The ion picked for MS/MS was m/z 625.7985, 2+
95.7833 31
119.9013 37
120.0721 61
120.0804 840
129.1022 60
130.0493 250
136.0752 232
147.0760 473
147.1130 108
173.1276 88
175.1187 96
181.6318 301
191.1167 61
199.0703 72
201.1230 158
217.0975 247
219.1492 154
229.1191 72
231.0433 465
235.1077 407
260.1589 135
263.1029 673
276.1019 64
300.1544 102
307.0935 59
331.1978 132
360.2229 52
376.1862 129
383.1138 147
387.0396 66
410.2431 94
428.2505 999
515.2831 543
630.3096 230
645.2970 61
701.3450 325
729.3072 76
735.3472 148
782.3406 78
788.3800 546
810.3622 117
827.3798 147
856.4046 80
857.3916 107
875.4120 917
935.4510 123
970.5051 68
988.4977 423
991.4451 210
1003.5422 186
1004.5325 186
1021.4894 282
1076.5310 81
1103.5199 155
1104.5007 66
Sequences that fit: {"FDLSSADSPPSK": "secure"}
Mods: none
Molecular formula: C54H83N13O21
Calculated mass: 1249.5826 Da
Precursor error: -0.2 ppm
Share of listed intensity explained: 57%
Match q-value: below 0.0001
Order taken from the database: P10-S11
Fragment annotation:
120.0804 imm. F
129.1022 y1-H2O
147.1130 y1
173.1276 LS-CO internal
201.1230 LS internal
229.1191 DL internal
235.1077 a2
263.1029 b2
331.1978 y3
376.1862 b3
410.2431 y4-H2O
428.2505 y4
515.2831 y5
630.3096 y6
701.3450 y7
788.3800 y8
875.4120 y9
988.4977 y10
1103.5199 y11

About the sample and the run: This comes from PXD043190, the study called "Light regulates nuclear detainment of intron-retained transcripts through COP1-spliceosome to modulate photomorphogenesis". Species sampled: Arabidopsis thaliana. Experimental condition: genotype: DCS2 overexpression (YFP tag); treatment: immunoprecipitation bait DCS2 (YFP tag). Protease for the digest: trypsin. Data were collected with HCD fragmentation on Orbitrap Fusion.